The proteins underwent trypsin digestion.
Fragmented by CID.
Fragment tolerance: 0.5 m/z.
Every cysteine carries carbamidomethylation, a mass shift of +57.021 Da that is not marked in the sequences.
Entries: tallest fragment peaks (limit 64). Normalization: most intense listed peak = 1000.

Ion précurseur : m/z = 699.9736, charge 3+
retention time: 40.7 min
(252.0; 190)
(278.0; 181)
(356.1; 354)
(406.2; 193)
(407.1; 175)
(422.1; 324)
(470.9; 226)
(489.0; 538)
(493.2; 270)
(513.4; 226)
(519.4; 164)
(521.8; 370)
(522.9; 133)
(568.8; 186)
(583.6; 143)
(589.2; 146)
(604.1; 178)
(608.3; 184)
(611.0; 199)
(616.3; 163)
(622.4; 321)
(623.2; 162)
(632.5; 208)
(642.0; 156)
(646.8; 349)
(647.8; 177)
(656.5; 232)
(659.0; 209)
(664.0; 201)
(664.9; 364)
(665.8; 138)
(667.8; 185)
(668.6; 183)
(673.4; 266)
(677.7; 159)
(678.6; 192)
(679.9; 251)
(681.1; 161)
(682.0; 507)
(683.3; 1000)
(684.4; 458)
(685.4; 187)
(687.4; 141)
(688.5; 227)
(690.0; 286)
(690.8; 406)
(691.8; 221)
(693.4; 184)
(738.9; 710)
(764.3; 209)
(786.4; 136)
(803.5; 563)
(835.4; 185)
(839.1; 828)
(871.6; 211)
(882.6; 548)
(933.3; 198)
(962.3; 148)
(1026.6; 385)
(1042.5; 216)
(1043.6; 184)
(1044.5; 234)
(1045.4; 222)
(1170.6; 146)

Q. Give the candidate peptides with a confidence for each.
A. DHPGCTAQPDLAAAAEASCR
Posterior probability: 99%

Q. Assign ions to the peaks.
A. [(422.1, "y3"), (493.2, "y4"), (604.1, "y5-H2O"), (616.3, "y12++"), (622.4, "y5"), (623.2, "y5 iso1"), (632.5, "b12++"), (667.8, "b13++"), (693.4, "y6"), (738.9, "b15++"), (764.3, "y7"), (803.5, "b16++"), (835.4, "y8"), (839.1, "b17++"), (882.6, "b18++"), (962.3, "b19++")]

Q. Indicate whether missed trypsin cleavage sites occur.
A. No, none.